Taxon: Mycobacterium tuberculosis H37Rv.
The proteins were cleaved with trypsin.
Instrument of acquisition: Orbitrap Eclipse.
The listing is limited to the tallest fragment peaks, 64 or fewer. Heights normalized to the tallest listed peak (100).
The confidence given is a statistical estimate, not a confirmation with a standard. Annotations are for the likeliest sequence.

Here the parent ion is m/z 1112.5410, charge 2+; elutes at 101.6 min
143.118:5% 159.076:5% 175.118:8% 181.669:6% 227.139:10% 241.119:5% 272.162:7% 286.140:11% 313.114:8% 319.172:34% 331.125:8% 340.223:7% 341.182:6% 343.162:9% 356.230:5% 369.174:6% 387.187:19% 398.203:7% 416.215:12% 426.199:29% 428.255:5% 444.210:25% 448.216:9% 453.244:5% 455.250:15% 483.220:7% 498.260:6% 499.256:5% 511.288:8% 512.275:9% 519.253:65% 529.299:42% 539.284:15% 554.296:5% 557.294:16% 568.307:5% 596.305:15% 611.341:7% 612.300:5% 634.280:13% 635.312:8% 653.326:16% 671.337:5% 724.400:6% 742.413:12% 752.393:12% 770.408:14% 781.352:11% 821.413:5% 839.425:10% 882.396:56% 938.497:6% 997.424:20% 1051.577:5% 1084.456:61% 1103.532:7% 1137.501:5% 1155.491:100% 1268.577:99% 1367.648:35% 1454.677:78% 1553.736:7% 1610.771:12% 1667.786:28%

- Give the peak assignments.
  175.118 y1, 319.172 y3, 448.216 y4, 519.253 y5, 634.280 y6, 781.352 y7, 882.396 y8, 997.424 y9, 1084.456 y10, 1155.491 y11, 1268.577 y12, 1367.648 y13, 1454.677 y14, 1553.736 y15, 1610.771 y16, 1667.786 y17, 159.076 b2, 272.162 b3, 387.187 b4, 444.210 b5, 557.294 b6, 671.337 b8, 770.408 b9, 369.174 b4-H2O, 426.199 b5-H2O, 539.284 b6-H2O, 596.305 b7-H2O, 653.326 b8-H2O, 752.393 b9-H2O, 839.425 b10-H2O, 938.497 b11-H2O, 1051.577 b12-H2O, 416.215 a5, 529.299 a6, 742.413 a9, 1103.532 precursor-H2O^2, 286.140 internal-GLD, 343.162 internal-GLDG

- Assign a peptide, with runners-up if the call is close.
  {"TGLDGIGGVSVLASDTFDAEGSR": "99%"}

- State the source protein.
  Phosphoribosylformylglycinamidine synthase subunit PurL (purL, P9WHL7), residues 235 to 257.

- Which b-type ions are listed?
  b2, b3, b4, b5, b6, b8 and b9.

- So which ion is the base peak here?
  For m/z 1155.491, the assignment is y11: the last 11 residues (ASDTFDAEGSR), charge 1+.